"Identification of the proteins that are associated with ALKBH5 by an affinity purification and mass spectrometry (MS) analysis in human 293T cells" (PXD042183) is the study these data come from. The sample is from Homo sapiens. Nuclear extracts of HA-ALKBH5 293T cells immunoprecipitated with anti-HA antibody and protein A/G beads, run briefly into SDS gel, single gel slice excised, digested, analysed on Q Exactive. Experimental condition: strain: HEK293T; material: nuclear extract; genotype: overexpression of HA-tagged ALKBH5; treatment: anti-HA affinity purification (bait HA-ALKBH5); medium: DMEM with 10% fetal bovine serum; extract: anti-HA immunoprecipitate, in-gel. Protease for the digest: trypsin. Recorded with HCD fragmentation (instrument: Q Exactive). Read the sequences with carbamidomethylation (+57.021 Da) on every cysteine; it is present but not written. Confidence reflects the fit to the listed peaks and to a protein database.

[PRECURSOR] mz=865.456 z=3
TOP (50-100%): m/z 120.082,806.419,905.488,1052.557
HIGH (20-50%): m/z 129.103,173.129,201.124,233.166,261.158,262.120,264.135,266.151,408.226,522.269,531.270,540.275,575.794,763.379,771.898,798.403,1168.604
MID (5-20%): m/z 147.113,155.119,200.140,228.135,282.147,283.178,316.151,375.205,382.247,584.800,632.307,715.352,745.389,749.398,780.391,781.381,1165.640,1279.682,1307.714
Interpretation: [Delta:H(2)C(2)]-QKVEGTEPTTAFNLFVGNLNFNK
Estimated confidence: fairly confident, 85%
Other contenders: none in contention
Modifications: an acetaldehyde adduct on the N-terminus
Bonds covered: 14 of 22
Protein match: Nucleolin (NCL, P19338)
Position in protein: 296-318
Protein's organism: Homo sapiens
Measured neutral mass: 2593.346 Da
Peak identities: y1 at 147.113; y2 at 261.158; y3 at 408.226; y4 at 522.269; y6 at 749.398; y6++ at 375.205; y7 at 806.419; y8 at 905.488; y9 at 1052.557; y10 at 1165.640; y11 at 1279.682; b2 at 283.178; b3 at 382.247; b7 at 798.403; b11++ at 584.800; b13++ at 715.352; b14++ at 771.898; y1-H2O at 129.103; b2-NH3 at 266.151; b7-H2O at 780.391; b7-NH3 at 781.381; b10-H2O++ at 540.275; b11-H2O++ at 575.794; b14-NH3++ at 763.379; int. NL-CO at 200.140; int. NL at 228.135; int. FN at 262.120; int. PTTAFN at 632.307; F immonium at 120.082